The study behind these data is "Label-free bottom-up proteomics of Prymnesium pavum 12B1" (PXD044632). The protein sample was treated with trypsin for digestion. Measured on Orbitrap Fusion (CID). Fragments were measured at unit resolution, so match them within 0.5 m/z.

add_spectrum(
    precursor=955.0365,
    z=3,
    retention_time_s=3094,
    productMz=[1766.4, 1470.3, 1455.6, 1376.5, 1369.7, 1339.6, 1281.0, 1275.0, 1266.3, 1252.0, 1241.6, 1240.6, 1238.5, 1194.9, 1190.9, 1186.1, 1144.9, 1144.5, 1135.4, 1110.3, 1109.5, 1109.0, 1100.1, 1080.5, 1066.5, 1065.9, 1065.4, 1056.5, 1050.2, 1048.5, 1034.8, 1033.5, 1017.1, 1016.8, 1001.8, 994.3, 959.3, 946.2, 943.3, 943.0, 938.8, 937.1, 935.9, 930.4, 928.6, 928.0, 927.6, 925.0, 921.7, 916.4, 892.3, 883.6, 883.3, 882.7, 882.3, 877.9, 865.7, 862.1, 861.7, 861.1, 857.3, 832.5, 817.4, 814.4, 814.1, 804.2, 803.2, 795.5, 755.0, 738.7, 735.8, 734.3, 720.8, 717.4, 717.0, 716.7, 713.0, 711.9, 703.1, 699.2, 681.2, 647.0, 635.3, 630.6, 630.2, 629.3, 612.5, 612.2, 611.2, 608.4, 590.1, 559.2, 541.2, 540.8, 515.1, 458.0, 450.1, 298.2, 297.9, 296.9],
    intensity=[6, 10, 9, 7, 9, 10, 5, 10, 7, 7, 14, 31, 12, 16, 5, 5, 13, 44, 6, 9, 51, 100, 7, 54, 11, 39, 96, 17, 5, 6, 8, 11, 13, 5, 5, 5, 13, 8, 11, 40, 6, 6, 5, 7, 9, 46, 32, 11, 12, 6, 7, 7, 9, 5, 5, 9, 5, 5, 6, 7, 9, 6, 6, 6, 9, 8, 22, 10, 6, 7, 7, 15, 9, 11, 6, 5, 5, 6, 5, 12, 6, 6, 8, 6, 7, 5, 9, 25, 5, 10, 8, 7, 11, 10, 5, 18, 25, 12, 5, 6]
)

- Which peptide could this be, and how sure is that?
  QGEC[Carbamidomethyl]TASPDYM[Oxidation]HTEC[Carbamidomethyl]PTSC[Carbamidomethyl]GLC[Carbamidomethyl]SAK
P(correct): 0.99
Competing matches: none

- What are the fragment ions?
    540.8 y10++
  559.2 b5-NH3
  629.3 b6-H2O
  630.2 b6-NH3
  635.3 y6
  734.3 b7
  735.8 y13++
  795.5 y7
  814.4 b8-NH3
  877.9 y15++
  882.3 y8
  883.3 b15-H2O++
  892.3 b15++
  959.3 y16++
  1017.1 y17++
  1034.8 b18++
  1056.5 y18-H2O++
  1065.4 y18++
  1080.5 y10
  1109.0 y19++
  1109.5 b10
  1110.3 b10 iso1
  1144.5 y20++
  1186.1 y21-H2O++
  1194.9 y21++
  1238.5 b11-H2O
  1240.6 y11
  1241.6 y11 iso1
  1275.0 y22++
  1339.6 y23++
  1369.7 y12
  1376.5 b12-NH3

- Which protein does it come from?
  ShKT domain-containing protein (AB1Y20_010548, A0AB34IRD8), residues 76 to 100.

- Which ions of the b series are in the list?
  b7, b10, b15 and b18.

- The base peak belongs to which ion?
  The ion observed at m/z 1109.0 is y19++. It represents the last 19 residues (SPDYMHTECPTSCGLCSAK), charge 2+.